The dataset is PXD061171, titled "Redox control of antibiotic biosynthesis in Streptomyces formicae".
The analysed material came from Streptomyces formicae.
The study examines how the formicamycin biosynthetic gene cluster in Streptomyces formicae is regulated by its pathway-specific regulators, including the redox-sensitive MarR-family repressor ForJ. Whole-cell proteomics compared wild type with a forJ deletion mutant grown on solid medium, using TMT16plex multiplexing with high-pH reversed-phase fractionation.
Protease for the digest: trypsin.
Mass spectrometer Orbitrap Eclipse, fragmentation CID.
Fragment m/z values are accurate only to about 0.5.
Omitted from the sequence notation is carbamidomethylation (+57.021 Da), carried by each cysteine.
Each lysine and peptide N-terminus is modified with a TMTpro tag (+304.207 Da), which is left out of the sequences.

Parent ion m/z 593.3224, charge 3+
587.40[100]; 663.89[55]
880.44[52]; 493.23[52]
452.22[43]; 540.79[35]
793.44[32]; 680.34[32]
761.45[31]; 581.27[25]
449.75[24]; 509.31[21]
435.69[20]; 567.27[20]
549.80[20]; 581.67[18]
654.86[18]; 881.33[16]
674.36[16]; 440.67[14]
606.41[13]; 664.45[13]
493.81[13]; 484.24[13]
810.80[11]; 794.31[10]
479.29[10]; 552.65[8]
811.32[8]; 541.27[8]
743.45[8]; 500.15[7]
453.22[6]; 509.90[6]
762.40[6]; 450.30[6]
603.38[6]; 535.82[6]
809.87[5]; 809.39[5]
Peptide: IQGASHSLLDYNR
Conf.: confident
Cleavages seen: 8 of 12 | Protein: Aspartyl/glutamyl-tRNA(Asn/Gln) amidotransferase subunit B (gatB, A0A291QGN3) | Position in protein: 155-167 | Species: Streptomyces formicae | Order not shown by the fragments: I1-G3, Y11-R13
Assignments: p-H2O+++ at 587.40 | b10++ at 663.89 | y7 at 880.44 | b7++ at 493.23 | y3 at 452.22 | b8-H2O++ at 540.79 | y6 at 793.44 | y5 at 680.34 | b5 at 761.45 | b6++ at 449.75 | y8++ at 509.31 | y4 at 567.27 | b8++ at 549.80 | b10-H2O++ at 654.86 | y7 13C at 881.33 | b4 at 674.36 | y7++ or b6-H2O++ at 440.67 | b9++ at 606.41 | b7-H2O++ at 484.24 | y6 13C at 794.31 | y9++ at 552.65 | b5-H2O at 743.45 | y3 13C at 453.22 | b5 13C at 762.40 | b3 at 603.38